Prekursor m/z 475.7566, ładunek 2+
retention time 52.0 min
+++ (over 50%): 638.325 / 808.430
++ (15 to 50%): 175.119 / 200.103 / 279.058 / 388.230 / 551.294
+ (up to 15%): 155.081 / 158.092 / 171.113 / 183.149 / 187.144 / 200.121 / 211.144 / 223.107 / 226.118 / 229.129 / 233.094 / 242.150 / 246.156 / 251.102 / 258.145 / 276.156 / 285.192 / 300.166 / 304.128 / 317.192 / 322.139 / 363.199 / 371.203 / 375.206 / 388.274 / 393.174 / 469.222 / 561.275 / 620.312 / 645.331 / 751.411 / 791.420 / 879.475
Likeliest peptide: AAGLSYAAAR
Estimated probability: 99%
Modified residues: none; Explained intensity: 83%; Bonds covered: 9 of 9; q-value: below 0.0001; Protein: Glycine--tRNA ligase beta subunit (glyS, Q9I7B8); Residues: 37-46; Observed mass: 949.499 Da; Order taken from the database: none
Peaks accounted for: 175.119 -> y1 | 246.156 -> y2 | 317.192 -> y3 | 388.230 -> y4 | 551.294 -> y5 | 638.325 -> y6 | 751.411 -> y7 | 808.430 -> y8 | 879.475 -> y9 | 200.103 -> b3 | 158.092 -> y1-NH3 | 229.129 -> y2-NH3 | 300.166 -> y3-NH3 | 371.203 -> y4-NH3 | 620.312 -> y6-H2O | 171.113 -> GL internal | 223.107 -> SY-CO internal | 233.094 -> SY-H2O internal | 242.150 -> AGL internal | 251.102 -> SY internal | 258.145 -> GLS internal | 304.128 -> SYA-H2O internal | 322.139 -> SYA internal | 393.174 -> SYAA internal

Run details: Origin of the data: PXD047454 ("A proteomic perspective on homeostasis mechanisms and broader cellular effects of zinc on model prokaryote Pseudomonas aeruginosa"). organism=Pseudomonas aeruginosa PAO1. Conditions of this sample: material: cells; medium: M9 minimal medium; time: 16 h (mid-log phase). Proteins were proteolysed with trypsin. Source instrument: Q Exactive.